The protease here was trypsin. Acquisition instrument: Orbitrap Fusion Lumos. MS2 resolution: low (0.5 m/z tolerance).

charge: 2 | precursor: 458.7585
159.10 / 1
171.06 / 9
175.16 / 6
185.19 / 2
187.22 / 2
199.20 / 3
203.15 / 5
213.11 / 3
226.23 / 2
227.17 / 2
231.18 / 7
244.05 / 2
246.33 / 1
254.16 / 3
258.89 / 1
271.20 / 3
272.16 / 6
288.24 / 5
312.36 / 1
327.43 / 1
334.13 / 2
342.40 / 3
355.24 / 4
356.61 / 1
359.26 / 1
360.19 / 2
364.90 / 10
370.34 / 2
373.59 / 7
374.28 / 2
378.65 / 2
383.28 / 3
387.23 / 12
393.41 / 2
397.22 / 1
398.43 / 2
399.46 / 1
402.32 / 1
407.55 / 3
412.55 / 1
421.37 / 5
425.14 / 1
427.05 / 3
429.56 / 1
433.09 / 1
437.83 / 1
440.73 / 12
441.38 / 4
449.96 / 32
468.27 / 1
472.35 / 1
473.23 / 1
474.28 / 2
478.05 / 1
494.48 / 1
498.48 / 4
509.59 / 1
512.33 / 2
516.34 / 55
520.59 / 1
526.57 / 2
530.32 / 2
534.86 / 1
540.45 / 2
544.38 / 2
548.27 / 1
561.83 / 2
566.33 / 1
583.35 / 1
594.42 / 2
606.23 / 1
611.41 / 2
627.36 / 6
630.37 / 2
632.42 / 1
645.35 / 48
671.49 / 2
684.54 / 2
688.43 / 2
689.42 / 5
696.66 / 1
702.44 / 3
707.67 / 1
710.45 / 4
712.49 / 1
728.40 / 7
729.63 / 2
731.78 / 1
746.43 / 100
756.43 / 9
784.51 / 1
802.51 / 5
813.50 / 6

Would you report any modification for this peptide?
No reportable modification.

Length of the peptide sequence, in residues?
Length: 8 residues.

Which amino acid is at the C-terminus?
Arginine (R)

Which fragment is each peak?
171.06 is b2, 175.16 is y1, 254.16 is b3-H2O, 271.20 is y2-NH3, 272.16 is b3, 288.24 is y2, 364.90 is y6-H2O++, 383.28 is b4-H2O, 387.23 is y3, 449.96 is precursor-H2O++, 516.34 is y4, 611.41 is b6-H2O, 627.36 is y5-H2O, 645.35 is y5, 728.40 is y6-H2O, 746.43 is y6

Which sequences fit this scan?
GLTEEVIR (confidence 0.99)

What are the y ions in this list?
y1, y2, y3, y4, y5 and y6.